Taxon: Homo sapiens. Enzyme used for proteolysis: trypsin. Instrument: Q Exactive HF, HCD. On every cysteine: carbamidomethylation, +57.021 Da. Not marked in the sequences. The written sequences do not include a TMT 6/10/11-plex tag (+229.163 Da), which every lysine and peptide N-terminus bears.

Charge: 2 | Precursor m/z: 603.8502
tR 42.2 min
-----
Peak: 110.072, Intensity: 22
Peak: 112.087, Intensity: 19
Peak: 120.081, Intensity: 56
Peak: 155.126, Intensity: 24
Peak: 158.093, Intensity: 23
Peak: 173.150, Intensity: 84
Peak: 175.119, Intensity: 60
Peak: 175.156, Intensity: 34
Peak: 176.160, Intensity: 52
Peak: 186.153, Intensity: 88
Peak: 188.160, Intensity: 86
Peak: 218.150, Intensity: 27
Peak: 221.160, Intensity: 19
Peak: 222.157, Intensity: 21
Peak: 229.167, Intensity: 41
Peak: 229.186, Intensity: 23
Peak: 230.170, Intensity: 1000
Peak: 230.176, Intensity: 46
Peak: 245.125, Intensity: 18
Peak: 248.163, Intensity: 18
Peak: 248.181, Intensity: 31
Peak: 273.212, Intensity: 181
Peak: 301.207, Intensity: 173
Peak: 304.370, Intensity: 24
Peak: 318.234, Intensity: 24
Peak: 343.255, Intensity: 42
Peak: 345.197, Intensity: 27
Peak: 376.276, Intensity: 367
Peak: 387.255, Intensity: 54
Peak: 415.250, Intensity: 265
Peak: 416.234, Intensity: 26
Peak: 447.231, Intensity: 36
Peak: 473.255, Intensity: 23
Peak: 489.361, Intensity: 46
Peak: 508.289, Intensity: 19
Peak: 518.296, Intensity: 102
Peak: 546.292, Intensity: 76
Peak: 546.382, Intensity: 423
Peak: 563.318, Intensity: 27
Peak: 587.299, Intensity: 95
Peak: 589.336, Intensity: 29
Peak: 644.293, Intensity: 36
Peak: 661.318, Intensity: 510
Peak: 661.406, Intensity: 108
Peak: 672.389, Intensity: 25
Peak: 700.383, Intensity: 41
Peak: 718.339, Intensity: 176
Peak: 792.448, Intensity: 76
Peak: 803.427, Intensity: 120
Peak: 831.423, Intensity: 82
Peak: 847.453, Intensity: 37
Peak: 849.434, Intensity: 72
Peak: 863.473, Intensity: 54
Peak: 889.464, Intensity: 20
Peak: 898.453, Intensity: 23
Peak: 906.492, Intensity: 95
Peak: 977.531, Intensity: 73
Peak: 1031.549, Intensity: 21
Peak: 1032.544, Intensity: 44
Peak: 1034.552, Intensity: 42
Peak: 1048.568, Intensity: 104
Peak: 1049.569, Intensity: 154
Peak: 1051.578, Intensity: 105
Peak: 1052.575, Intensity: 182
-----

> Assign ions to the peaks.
{"tag ion": 230.170, "a1": 273.212, "b1": 301.207, "y1": 376.276, "a2": 387.255, "b2": 415.250, "y2": 489.361, "a3": 518.296, "b3": 546.292, "y3": 546.382, "b4-NH3": 644.293, "b4": 661.318, "y4": 661.406, "b5": 718.339, "y5": 792.448, "a6": 803.427, "b6": 831.423, "y6-NH3": 889.464, "y6": 906.492}

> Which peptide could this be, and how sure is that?
1. ANMDGLK, 99%

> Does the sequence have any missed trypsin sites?
No.

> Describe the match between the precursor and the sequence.
Calc. m/z 603.8495, error +1.2 ppm.